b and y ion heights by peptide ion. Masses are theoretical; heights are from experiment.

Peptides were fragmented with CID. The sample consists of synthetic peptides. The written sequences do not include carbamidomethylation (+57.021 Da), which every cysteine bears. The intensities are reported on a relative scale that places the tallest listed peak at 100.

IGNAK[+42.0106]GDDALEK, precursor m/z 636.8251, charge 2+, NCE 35
276.155,5 "y(2)"
285.156,6 "b(3)"
356.193,14 "b(4)"
389.239,4 "y(3)"
459.232,3 "y(8)++"
460.277,11 "y(4)"
494.751,5 "y(9)++"
526.298,26 "b(5)"
551.772,19 "y(10)++"
575.304,10 "y(5)"
580.283,9 "y(11)++"
583.320,2 "b(6)"
690.330,7 "y(6)"
698.347,5 "b(7)"
747.352,100 "y(7)"
813.374,6 "b(8)"
884.411,3 "b(9)"
917.457,47 "y(8)"
988.495,18 "y(9)"
997.495,5 "b(10)"
1102.537,3 "y(10)"
1126.537,7 "b(11)"
1159.559,5 "y(11)"

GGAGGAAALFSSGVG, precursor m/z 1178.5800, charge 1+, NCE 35
442.204,2 "b(7)"
513.242,4 "b(8)"
553.262,4 "y(6)"
626.326,14 "b(9)"
666.346,8 "y(7)"
737.383,6 "y(8)"
773.394,17 "b(10)"
808.420,4 "y(9)"
860.426,21 "b(11)"
879.457,1 "y(10)"
947.458,15 "b(12)"
993.500,3 "y(12)"
1004.480,11 "b(13)"
1103.548,100 "b(14)"
1121.559,2 "y(14)"

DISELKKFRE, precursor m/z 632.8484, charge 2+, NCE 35
229.118,10 "b(2)"
304.162,8 "y(2)"
316.150,4 "b(3)"
354.214,2 "y(5)++"
410.756,11 "y(6)++"
445.193,16 "b(4)"
451.230,35 "y(3)"
475.277,6 "y(7)++"
518.793,73 "y(8)++"
558.277,18 "b(5)"
559.322,49 "b(9)++"
575.335,100 "y(9)++"
579.325,70 "y(4)"
686.372,1 "b(6)"
707.420,47 "y(5)"
814.467,10 "b(7)"
820.504,35 "y(6)"
949.547,9 "y(7)"
961.535,3 "b(8)"
1036.579,22 "y(8)"
1117.636,3 "b(9)"

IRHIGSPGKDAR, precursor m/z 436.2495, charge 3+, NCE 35
175.119,5 "y(1)"
246.156,97 "y(2)"
270.192,4 "b(2)"
273.653,1 "y(5)++"
289.182,4 "b(5)++"
322.180,33 "y(6)++"
332.698,11 "b(6)++"
361.183,6 "y(3)"
365.696,5 "y(7)++"
381.224,2 "b(7)++"
394.206,6 "y(8)++"
407.251,11 "b(3)"
409.735,4 "b(8)++"
450.749,3 "y(9)++"
473.783,9 "b(9)++"
489.278,4 "y(4)"
519.278,7 "y(10)++"
520.335,7 "b(4)"
531.296,100 "b(10)++"
546.299,18 "y(5)"
577.357,5 "b(5)"
643.352,14 "y(6)"
664.389,15 "b(6)"
730.384,2 "y(7)"
787.406,3 "y(8)"
818.463,2 "b(8)"

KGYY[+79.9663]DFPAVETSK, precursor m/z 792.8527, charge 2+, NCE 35
234.145,2 "y(2)"
317.674,1 "y(6)++"
335.193,23 "y(3)"
349.187,3 "b(3)"
464.235,35 "y(4)"
476.186,2 "b(7)++"
511.705,5 "b(8)++"
561.239,5 "b(9)++"
563.304,17 "y(5)"
592.217,7 "b(4)"
625.760,4 "b(10)++"
634.341,12 "y(6)"
676.284,4 "b(11)++"
700.294,15 "y(11)++"
707.244,75 "b(5)"
719.800,2 "b(12)++"
728.805,16 "y(12)++"
731.393,100 "y(7)"
854.312,54 "b(6)"
878.462,92 "y(8)"
951.365,6 "b(7)"
993.489,18 "y(9)"
1022.402,35 "b(8)"
1121.470,62 "b(9)"
1236.518,14 "y(10)"
1250.513,39 "b(10)"
1351.561,11 "b(11)"
1399.582,10 "y(11)"
1438.593,14 "b(12)"
1456.603,55 "y(12)"

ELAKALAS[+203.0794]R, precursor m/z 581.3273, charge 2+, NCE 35
175.119,1 "y(1)"
243.134,8 "b(2)"
313.697,2 "b(6)++"
314.171,9 "b(3)"
424.745,27 "y(6)++"
442.266,11 "b(4)"
460.264,31 "y(7)++"
465.230,11 "y(2)"
494.271,4 "b(8)++"
513.303,18 "b(5)"
516.806,53 "y(8)++"
536.267,31 "y(3)"
626.387,14 "b(6)"
649.352,65 "y(4)"
697.424,5 "b(7)"
720.389,100 "y(5)"
848.484,21 "y(6)"
919.521,15 "y(7)"

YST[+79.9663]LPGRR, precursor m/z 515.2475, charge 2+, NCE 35
175.119,8 "y(1)"
243.151,9 "y(4)++"
251.103,5 "b(2)"
299.693,36 "y(5)++"
331.220,3 "y(2)"
388.242,3 "y(3)"
390.200,7 "y(6)++"
428.192,5 "b(7)++"
432.117,19 "b(3)"
433.716,4 "y(7)++"
485.294,100 "y(4)"
545.201,5 "b(4)"
598.378,28 "y(5)"
779.392,2 "y(6)"
855.376,5 "b(7)"

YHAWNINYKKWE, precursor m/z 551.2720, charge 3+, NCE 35
301.130,21 "b(2)"
334.140,3 "y(2)"
372.167,6 "b(3)"
377.200,2 "y(5)++"
434.222,3 "y(6)++"
450.212,2 "b(7)++"
462.235,4 "y(3)"
490.764,5 "y(7)++"
531.743,3 "b(8)++"
590.330,3 "y(4)"
595.791,1 "b(9)++"
640.825,10 "y(9)++"
659.838,5 "b(10)++"
672.289,6 "b(5)"
676.343,100 "y(10)++"
744.873,7 "y(11)++"
752.878,16 "b(11)++"
753.393,13 "y(5)"
785.373,3 "b(6)"
867.436,5 "y(6)"
899.416,1 "b(7)"

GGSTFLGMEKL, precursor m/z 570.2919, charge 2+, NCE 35
202.082,4 "b(3)"
260.197,32 "y(2)"
303.130,9 "b(4)"
345.696,1 "y(6)++"
389.239,42 "y(3)"
419.231,3 "y(7)++"
450.198,36 "b(5)"
469.754,12 "y(8)++"
504.745,99 "b(10)++"
513.270,28 "y(9)++"
520.280,26 "y(4)"
541.781,39 "y(10)++"
563.282,12 "b(6)"
577.301,70 "y(5)"
620.304,15 "b(7)"
690.385,100 "y(6)"
751.344,31 "b(8)"
837.454,47 "y(7)"
880.387,65 "b(9)"
938.502,16 "y(8)"
1008.482,58 "b(10)"
1025.534,3 "y(9)"

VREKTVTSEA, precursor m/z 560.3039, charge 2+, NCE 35
219.098,8 "y(2)"
256.177,8 "b(2)"
306.130,12 "y(3)"
307.685,2 "b(5)++"
357.219,5 "b(6)++"
385.219,13 "b(3)"
407.177,17 "y(4)"
407.743,15 "b(7)++"
451.259,18 "b(8)++"
506.246,60 "y(5)"
510.770,10 "y(9)++"
513.314,24 "b(4)"
515.780,100 "b(9)++"
607.293,2 "y(6)"
614.362,11 "b(5)"
713.430,72 "b(6)"
735.388,3 "y(7)"
814.478,38 "b(7)"
864.431,7 "y(8)"
901.510,14 "b(8)"